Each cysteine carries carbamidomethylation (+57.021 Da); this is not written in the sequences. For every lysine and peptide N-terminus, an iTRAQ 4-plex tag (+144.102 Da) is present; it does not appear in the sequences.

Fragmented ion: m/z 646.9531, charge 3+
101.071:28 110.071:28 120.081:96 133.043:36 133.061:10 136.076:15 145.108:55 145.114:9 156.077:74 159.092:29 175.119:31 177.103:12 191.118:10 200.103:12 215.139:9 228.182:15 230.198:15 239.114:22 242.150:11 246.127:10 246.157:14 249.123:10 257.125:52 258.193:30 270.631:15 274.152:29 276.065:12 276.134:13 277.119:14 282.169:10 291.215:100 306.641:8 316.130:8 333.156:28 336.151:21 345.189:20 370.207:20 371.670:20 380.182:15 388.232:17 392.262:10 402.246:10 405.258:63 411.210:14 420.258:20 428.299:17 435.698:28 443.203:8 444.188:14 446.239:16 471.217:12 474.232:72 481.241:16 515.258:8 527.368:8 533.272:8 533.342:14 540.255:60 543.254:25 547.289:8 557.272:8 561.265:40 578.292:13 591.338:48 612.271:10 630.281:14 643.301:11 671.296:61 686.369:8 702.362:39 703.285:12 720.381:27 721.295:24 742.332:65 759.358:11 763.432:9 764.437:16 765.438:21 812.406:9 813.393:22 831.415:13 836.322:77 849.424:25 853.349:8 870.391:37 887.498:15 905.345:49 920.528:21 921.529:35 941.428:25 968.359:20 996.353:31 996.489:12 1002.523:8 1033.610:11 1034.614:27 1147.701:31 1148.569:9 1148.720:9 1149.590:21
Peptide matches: {"EAESCDCLQGFQLTH": 0.99}
PTMs: only the fixed ones
Intensity explained: 39%
Bonds covered: 11 of 14
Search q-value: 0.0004
Observed mass: 1937.837 Da
Matched peaks:
- immonium F, 120.08
- b6, 836.32
- y1, 156.08
- b3, 474.23
- cleaved tag, 145.11
- y2, 257.13
- b4, 561.27
- y6, 702.36
- immonium C(cam), 133.04
- b7, 996.35
- b1, 274.15
- immonium H, 110.07
- int. QGF, 333.16
- immonium Q, 101.07
- b4-H2O, 543.25
- b5, 721.30
- y7-NH3, 813.39
- y2-H2O, 239.11
- y3, 370.21
- b2, 345.19
- a7, 968.36
- y4-NH3, 481.24
- a3, 446.24
- a1, 246.16
- b5-H2O, 703.29
- y7-H2O, 812.41
- a4, 533.27

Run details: Material from Mus musculus was analysed. Recorded for this sample: material: sperm; itraq mix: Cmtm4 knockout and wild type. The digestion used trypsin. Measured on Q Exactive.